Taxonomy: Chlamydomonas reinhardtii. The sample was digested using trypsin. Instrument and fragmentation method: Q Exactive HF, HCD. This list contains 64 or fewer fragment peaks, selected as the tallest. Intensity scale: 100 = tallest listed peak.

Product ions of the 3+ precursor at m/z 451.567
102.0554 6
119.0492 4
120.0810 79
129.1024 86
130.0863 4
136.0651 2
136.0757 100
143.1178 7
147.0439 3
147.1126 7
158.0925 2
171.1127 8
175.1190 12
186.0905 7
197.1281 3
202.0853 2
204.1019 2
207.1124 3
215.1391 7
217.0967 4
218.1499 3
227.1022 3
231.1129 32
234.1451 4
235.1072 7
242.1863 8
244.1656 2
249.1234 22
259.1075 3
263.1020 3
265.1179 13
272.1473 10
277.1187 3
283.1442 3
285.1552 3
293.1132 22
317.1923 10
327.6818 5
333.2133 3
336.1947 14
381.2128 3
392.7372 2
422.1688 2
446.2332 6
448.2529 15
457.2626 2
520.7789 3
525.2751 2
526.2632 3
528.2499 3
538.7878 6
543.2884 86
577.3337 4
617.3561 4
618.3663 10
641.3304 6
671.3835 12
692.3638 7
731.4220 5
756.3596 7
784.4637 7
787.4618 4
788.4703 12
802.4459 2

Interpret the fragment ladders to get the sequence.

The precursor at m/z 451.567, charge 3+, has a neutral mass of 1351.679 Da.

From a start of water plus a proton (19.018), the y ions read from the C-terminal end:
y1 175.1190: +156.1012 = R
y3 317.1923: +142.0733 = possibly A + A
y4 446.2332: +129.0409 = E
y5 543.2884: +97.0552 = P
y6 671.3835: +128.0951 = K
y7 784.4637: +113.0802 = L/I
Remaining mass between the last y ion and MH+: 568.22 = a stretch that the mass alone does not identify

These singly charged ions give only part of the sequence: <568.22>LKPE<142.0733>R. L = Leu or Ile.

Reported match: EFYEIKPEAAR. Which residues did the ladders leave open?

568.22 Da is EFYE, whose residues add up to 568.217.
142.0733 Da is AA, whose residues add up to 142.074.
Total: 1351.677 Da calculated, 1351.679 Da from the precursor.

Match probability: 99%
Ion assignments: immonium Y 136.0757; y5 543.2884; immonium F 120.0810; YE internal 293.1132; a2 249.1234; y8-H2O²⁺ 448.2529; y6²⁺ 336.1947; YE-CO internal 265.1179; y6 671.3835; y1 175.1190; y5²⁺ 272.1473; y3 317.1923; IK internal 242.1863; y7 784.4637; y4 446.2332; a1 102.0554; y9²⁺ 538.7878; y6-NH3²⁺ 327.6818; b2-H2O 259.1075; PE internal 227.1022; y5-NH3 526.2632; b2 277.1187; y8²⁺ 457.2626; b3-H2O 422.1688; y1-NH3 158.0925; y5-H2O 525.2751; y7²⁺ 392.7372